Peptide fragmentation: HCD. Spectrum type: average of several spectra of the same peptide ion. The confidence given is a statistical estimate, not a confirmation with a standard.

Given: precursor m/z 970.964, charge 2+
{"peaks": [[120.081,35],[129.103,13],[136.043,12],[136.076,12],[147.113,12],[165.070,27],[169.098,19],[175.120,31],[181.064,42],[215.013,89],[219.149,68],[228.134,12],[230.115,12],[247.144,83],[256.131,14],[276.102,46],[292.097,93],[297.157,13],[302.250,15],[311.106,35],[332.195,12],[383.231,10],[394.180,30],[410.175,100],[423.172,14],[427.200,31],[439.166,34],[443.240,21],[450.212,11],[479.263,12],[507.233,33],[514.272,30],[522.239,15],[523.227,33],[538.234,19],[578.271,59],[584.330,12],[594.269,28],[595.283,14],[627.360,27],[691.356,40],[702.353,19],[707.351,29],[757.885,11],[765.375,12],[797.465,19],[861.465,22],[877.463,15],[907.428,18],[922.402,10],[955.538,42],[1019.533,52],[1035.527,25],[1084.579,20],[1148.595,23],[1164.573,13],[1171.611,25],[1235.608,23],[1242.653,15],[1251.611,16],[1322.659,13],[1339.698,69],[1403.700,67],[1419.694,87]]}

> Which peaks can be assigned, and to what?
410.175 [b3]; 247.144 [b2]; 1339.698 [y15-CH4SO]; 219.149 [a2]; 1403.700 [y15]; 578.271 [y6]; 1019.533 [y11]; 276.102 [internal-GAM[Oxidation]]; 955.538 [y11-CH4SO]; 691.356 [y7]; 120.081 [Imm-F]; 439.166 [internal-FM[Dioxidation]Q]; 507.233 [y5]; 175.120 [y1]; 514.272 [y6-CH4SO]; 627.360 [y7-CH4SO]; 1171.611 [y13-CH4SO]; 1235.608 [y13]; 861.465 [y9]; 443.240 [y5-CH4SO]; 1084.579 [y12-CH4SO]; 538.234 [b4]; 702.353 [y15++]; 797.465 [y9-CH4SO]; 1242.653 [y14-CH4SO]; 256.131 [internal-PAS]; 297.157 [internal-QPA]; 450.212 [y4]; 922.402 [b8]

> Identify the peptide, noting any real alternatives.
VFM[Dioxidation]QPASEGTGIIAGGAM[Oxidation]R - near certain

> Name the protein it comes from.
Small ribosomal subunit protein uS5 (rpsE, P0A7W1), residues 94 to 112.

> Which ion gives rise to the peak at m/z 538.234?
You are looking at b4 at m/z 538.234, which corresponds to the first 4 residues (VFMQ), charge 1+.